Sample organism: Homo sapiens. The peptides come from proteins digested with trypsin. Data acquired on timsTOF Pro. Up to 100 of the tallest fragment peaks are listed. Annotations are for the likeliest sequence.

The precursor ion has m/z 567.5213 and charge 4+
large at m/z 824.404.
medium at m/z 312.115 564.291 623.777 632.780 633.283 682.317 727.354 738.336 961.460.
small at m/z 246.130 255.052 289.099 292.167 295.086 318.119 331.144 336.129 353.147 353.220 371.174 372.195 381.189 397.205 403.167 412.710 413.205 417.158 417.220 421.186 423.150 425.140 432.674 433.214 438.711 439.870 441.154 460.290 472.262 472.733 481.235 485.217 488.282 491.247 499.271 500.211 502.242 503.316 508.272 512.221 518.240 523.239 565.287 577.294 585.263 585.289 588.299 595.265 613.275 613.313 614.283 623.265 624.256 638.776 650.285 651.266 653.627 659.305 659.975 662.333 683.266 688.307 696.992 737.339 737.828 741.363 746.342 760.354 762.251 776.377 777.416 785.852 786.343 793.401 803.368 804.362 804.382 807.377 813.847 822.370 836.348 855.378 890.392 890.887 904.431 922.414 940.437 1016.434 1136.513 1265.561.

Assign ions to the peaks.
int C[Propionamide]N 289.099; b2 292.167; int C[Propionamide]H 312.115; int PVC[Propionamide] 371.174; b3-NH3 372.195; int VEC[Propionamide] 403.167; y6^2+ 412.710; int C[Propionamide]NQ 417.158; y3 417.220; int EC[Propionamide]H 441.154; a4 460.290; y7^2+ 481.235; int PVC[Propionamide]N 485.217; b4 488.282; int KPVC[Propionamide] 499.271; y4 564.291; int PVC[Propionamide]NQ 613.275; y9-H2O^2+ 623.777; y9-NH3^2+ 624.256; y9^2+ 632.780; y9^2+ isotope 633.283; y15^3+ 659.305; b5 662.333; y10^2+ 682.317; y5 727.354; y11-H2O^2+ 737.339; y11-NH3^2+ 737.828; y11-NH3^2+ isotope 738.336; y11^2+ 746.342; b6 776.377; y12^2+ 803.368; y6-NH3 807.377; y6 824.404; y13^2+ 890.392; y13^2+ isotope 890.887; b7 904.431; y7 961.460

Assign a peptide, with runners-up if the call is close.
YKPVC[Propionamide]NQVEC[Propionamide]HPYFNQR
Reliability: 99%
Other candidates: none close

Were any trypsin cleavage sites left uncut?
Missed sites: 0.

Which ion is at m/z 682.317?
m/z 682.317 is assigned as y10^2+, that is, the last 10 residues (VECHPYFNQR), charge 2+.